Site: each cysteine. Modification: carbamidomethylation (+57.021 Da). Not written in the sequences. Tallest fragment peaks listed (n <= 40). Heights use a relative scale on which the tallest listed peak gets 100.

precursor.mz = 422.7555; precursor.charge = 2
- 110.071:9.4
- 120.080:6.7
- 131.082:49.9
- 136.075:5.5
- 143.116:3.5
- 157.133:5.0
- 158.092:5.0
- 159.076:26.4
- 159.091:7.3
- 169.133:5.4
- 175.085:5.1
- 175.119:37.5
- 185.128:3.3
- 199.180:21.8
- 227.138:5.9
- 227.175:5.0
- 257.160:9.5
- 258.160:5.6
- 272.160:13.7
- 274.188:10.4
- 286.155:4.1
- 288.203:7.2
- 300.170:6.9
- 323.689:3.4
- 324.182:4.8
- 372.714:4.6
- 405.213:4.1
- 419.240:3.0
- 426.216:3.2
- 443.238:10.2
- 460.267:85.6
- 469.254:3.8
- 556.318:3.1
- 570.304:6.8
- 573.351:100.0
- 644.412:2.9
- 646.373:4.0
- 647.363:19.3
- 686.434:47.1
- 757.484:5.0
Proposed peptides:
1) SAIIWVR (0.99)
PTMs: none; Calculated mass: 843.4967 Da; Bonds covered: 5 of 6; Measured neutral mass: 843.496 Da; Residues the ladder does not order: S1-A2
Explained peaks: 175.119 = y1, 274.188 = y2, 460.267 = y3, 573.351 = y4, 686.434 = y5, 159.076 = b2, 272.160 = b3, 158.092 = y1-NH3, 257.160 = y2-NH3, 443.238 = y3-NH3, 556.318 = y4-NH3, 131.082 = a2, 157.133 = internal AI-CO, 185.128 = internal AI, 199.180 = internal II-CO, 227.175 = internal II, 258.160 = internal WV-CO, 286.155 = internal WV, 300.170 = internal IW, 159.091 = imm. W

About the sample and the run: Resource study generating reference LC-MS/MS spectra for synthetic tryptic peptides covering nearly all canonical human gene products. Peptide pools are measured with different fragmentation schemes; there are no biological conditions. Sample details: run type: standard. Fragmentation used: HCD. These are synthetic peptides, not a digest.